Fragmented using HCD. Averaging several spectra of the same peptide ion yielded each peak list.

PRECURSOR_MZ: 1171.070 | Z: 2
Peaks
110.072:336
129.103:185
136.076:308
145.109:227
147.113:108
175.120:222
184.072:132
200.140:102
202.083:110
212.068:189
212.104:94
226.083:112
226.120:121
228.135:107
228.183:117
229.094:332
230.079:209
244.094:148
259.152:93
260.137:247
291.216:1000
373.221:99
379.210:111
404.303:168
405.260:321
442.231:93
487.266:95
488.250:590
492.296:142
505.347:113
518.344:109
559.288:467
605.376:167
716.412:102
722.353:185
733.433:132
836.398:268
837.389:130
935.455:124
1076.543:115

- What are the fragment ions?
  y1 at 291.216; y2 at 405.260; y3 at 518.344; y4 at 605.376; y5 at 733.433; y8 at 1076.543; b1 at 260.137; b2 at 373.221; b3 at 488.250; b4 at 559.288; b5 at 722.353; b6 at 836.398; b7 at 935.455; y5-NH3 at 716.412; internal IN-CO at 200.140; internal ND-CO at 202.083; internal IN at 228.135; internal NN at 229.094; internal ND at 230.079; internal DQ at 244.094; Y immonium at 136.076; whole tag at 145.109; b6 isotope at 837.389

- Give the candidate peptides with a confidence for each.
  (itraq4)-DIDAYNVC(cam)GINNDQSLNK(itraq4)
Estimated confidence: confident
Other candidates: none

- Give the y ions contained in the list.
  y1, y2, y3, y4, y5 and y8.

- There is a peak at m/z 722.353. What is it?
  m/z 722.353 is labelled b5, which refers to the first 5 residues (DIDAY), charge 1+.

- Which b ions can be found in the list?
  b1, b2, b3, b4, b5, b6 and b7.